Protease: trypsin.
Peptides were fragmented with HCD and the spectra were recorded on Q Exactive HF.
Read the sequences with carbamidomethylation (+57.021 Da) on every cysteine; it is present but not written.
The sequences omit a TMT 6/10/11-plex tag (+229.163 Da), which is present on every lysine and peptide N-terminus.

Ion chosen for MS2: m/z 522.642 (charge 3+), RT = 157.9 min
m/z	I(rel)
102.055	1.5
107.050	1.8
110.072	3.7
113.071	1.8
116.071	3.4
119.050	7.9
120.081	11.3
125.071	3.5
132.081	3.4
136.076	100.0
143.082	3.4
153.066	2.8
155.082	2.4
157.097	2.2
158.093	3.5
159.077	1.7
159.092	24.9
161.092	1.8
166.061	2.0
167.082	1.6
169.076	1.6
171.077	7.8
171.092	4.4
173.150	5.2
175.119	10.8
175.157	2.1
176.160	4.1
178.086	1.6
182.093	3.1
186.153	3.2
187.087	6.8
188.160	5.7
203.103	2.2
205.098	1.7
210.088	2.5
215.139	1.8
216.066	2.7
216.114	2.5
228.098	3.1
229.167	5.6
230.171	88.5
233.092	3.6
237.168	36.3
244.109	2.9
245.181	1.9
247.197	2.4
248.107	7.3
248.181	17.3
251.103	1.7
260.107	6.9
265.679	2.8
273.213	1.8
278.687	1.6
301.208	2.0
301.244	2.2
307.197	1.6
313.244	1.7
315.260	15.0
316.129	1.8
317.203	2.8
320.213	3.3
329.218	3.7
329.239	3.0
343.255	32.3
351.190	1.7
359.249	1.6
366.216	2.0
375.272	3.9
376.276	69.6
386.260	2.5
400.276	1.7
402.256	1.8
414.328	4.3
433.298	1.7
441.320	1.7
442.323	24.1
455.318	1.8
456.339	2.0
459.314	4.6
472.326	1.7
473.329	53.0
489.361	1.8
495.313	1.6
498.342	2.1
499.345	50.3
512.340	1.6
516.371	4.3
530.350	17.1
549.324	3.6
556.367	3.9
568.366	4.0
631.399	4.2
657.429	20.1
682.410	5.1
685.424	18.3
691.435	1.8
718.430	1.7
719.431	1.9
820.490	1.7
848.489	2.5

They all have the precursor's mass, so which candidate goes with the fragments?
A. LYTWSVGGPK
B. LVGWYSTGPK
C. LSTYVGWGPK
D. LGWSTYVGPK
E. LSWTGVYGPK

B

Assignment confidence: 0.99
Annotated peaks: 376.276 [y(1)], 473.329 [y(2)], 237.168 [y(2) 2+], 530.350 [y(3)], 265.679 [y(3) 2+], 631.399 [y(4)], 718.430 [y(5)], 343.255 [b(1)], 442.323 [b(2)], 499.345 [b(3)], 685.424 [b(4)], 848.489 [b(5)], 359.249 [y(1)-NH3], 455.318 [y(2)-H2O], 512.340 [y(3)-H2O], 307.197 [y(4)-H2O 2+], 315.260 [a(1)], 414.328 [a(2)], 657.429 [a(4)], 820.490 [a(5)], 155.082 [int GP], 157.097 [int VG], 159.077 [int TG], 216.114 [int GW-CO], 233.092 [int YS-H2O], 244.109 [int GW], 251.103 [int YS], 136.076 [imm. Y], 159.092 [imm. W], 230.171 [whole tag]